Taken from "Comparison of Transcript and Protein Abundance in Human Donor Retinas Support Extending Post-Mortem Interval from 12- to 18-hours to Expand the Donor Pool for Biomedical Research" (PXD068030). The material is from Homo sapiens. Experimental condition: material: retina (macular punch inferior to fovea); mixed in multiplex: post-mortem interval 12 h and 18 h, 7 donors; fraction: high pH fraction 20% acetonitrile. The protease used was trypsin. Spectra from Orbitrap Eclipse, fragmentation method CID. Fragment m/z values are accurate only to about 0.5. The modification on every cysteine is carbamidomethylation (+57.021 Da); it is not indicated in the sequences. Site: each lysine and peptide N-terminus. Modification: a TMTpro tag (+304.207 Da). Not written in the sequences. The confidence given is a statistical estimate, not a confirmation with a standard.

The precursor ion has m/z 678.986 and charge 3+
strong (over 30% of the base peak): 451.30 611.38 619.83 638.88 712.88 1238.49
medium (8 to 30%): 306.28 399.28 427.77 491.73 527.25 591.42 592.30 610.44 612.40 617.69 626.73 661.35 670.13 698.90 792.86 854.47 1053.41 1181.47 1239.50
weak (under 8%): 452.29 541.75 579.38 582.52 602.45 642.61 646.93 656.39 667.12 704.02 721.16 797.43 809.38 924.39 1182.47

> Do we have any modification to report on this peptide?
No modification to report.

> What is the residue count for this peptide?
A total of 11 residues.

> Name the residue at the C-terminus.
K, that is, lysine.

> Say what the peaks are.
451.30 is y1 | 611.38 is y2 | 306.28 is y2(2+) | 797.43 is y3 | 399.28 is y3(2+) | 854.47 is y4 | 427.77 is y4(2+) | 491.73 is y5(2+) | 809.38 is b4 | 924.39 is b5 | 1053.41 is b6 | 527.25 is b6(2+) | 1181.47 is b7 | 591.42 is b7(2+) | 1238.49 is b8 | 619.83 is b8(2+) | 712.88 is b9(2+) | 792.86 is b10(2+) | 704.02 is b9-H2O(2+) | 452.29 is y1 iso1 | 612.40 is y2 iso1 | 1182.47 is b7 iso1 | 1239.50 is b8 iso1

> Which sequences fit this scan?
* MEDEDEQGWCK | almost certain

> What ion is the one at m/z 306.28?
mz=306.28; ion=y2(2+); description=the last 2 residues (CK), charge 2+

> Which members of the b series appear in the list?
b4, b5, b6, b7, b8, b9 and b10.

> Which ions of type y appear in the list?
y1, y2, y3, y4 and y5.